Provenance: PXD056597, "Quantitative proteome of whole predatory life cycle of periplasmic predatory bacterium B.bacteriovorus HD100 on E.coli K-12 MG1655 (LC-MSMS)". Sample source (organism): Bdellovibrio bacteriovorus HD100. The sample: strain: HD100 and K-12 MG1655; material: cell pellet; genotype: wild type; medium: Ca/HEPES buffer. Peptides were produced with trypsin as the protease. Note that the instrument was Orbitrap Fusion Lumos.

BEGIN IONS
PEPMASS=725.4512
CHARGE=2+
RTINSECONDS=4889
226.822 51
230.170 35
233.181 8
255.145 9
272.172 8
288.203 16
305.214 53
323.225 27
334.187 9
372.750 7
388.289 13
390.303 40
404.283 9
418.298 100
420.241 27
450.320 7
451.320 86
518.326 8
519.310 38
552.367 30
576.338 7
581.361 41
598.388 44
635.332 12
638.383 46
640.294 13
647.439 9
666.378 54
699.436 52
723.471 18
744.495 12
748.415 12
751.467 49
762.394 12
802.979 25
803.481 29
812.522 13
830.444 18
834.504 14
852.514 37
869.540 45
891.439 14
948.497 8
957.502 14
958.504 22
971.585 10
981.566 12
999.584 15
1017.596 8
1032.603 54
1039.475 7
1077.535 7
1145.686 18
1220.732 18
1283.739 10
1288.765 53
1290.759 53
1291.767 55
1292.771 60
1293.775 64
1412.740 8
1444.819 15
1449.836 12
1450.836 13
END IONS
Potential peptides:
1. (+304.21)-LYGLTFK(+304.21): 0.99
Modified residues: a TMTpro tag on the N-terminus and a TMTpro tag on K7 | Precursor error: -0.7 ppm | Bonds covered: 6 of 6 | Taxon: Bdellovibrio bacteriovorus
Fragment assignments: {"cleaved tag": 305.21, "a1": 390.30, "b1": 418.30, "y1": 451.32, "b2": 581.36, "y2": 598.39, "b3": 638.38, "y3": 699.44, "a4": 723.47, "b4": 751.47, "y4": 812.52, "b5-H2O": 834.50, "b5": 852.51, "y5": 869.54, "a6": 971.59, "b6-H2O": 981.57, "b6": 999.58, "y6": 1032.60}
Looks chimeric with: (+304.21)-NTDIAEELELPPVK(+304.21) (3+), giving b3 635.33, y3 647.44, y4 744.50, b4 748.42, b6 948.50, b7 1077.54